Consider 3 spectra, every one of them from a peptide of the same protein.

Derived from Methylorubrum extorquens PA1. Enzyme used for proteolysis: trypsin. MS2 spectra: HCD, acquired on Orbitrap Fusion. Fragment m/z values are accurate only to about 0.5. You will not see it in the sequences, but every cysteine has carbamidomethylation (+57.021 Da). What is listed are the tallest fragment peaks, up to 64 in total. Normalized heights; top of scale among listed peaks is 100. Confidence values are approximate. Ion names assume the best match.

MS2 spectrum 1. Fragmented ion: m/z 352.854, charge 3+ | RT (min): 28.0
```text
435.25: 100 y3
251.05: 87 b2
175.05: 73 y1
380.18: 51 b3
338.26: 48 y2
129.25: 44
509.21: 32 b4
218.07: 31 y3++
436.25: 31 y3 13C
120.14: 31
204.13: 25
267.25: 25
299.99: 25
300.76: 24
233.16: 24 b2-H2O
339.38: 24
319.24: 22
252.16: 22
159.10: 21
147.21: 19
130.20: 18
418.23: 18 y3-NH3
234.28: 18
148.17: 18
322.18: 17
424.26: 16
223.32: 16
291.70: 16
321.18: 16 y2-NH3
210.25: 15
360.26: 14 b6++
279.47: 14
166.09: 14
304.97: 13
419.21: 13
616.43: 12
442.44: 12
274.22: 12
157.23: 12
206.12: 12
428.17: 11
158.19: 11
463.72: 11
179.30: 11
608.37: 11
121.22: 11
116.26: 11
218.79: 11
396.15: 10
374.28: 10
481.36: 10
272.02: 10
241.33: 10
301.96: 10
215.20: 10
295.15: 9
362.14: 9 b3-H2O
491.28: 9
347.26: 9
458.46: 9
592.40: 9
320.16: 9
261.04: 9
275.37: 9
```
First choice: LHEELPYR
How sure: 0.99

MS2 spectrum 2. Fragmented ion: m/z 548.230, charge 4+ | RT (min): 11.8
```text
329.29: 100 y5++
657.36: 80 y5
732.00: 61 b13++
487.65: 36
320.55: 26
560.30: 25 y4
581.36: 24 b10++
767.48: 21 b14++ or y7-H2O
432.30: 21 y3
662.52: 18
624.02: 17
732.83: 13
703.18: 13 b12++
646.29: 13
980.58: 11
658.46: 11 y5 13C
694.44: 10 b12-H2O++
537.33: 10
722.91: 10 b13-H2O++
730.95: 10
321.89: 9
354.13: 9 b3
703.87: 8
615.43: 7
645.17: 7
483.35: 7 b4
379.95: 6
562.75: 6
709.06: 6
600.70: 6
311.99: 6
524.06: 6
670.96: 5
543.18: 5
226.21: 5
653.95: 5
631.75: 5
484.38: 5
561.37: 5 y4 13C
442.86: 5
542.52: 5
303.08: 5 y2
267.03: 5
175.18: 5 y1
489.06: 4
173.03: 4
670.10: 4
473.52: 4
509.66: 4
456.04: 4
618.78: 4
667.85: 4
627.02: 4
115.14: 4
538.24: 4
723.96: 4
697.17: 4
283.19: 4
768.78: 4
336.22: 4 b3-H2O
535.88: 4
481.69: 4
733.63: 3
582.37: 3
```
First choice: SEHEPEHEADEDGAPQEQR
How sure: 0.99

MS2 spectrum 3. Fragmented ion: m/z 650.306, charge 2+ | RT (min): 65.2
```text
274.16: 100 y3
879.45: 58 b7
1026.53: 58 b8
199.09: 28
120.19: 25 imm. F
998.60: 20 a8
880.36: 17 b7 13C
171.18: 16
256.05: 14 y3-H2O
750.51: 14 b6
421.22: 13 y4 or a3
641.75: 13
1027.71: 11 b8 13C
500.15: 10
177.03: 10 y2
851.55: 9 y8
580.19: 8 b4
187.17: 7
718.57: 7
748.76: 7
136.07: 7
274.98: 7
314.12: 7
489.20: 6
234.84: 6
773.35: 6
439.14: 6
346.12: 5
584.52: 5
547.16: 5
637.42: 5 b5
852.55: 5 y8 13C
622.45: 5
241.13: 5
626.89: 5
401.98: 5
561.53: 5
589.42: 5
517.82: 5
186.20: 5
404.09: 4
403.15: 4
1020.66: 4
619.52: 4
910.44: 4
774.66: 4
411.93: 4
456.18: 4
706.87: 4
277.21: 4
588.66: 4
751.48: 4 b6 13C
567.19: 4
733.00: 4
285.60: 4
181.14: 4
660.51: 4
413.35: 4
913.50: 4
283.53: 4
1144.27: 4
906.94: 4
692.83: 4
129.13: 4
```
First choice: YREMGLEFPTG
How sure: 0.99

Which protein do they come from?
GTPase Era (era, A0A1P8QUH7).

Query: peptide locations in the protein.
SEHEPEHEADEDGAPQEQR (2-20), LHEELPYR (230-237), YREMGLEFPTG (316-326).

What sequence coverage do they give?
Together they cover 38 out of 326 residues (12%).